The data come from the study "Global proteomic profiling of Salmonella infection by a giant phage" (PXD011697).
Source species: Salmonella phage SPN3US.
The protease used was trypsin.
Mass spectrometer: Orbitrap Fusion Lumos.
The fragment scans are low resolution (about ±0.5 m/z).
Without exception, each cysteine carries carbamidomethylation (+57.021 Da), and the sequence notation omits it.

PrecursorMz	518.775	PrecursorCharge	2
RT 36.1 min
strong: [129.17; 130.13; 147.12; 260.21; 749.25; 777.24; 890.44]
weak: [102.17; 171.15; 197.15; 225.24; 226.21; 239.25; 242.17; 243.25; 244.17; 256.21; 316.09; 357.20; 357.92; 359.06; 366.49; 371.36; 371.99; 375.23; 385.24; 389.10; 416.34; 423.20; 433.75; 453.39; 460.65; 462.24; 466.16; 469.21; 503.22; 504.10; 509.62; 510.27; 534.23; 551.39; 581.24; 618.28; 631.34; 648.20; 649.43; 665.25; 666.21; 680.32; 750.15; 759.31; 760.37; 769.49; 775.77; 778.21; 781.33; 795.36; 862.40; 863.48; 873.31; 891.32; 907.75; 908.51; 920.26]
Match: VRYDNELK (high)
Modified residues: none; Share of listed intensity explained: 73%; Backbone bonds with an ion: 7 of 7; Protein: Putative tail sheath protein (SPN3US_0256, G5DEZ9); Residues: 396-403
Fragment matches:
y1-H2O 129.17
y1 147.12
b2-NH3 239.25
y2-H2O 242.17
b2 256.21
y2 260.21
y3 or b6++ 389.10
y7++ 469.21
y4 503.22
y4 iso1 504.10
b4 534.23
y5 618.28
b5-NH3 631.34
b5 648.20
a6 749.25
b6-H2O 759.31
b6-NH3 760.37
b6 777.24
b6 iso1 778.21
y6 781.33
a7 862.40
b7-NH3 873.31
b7 890.44
b7 iso1 891.32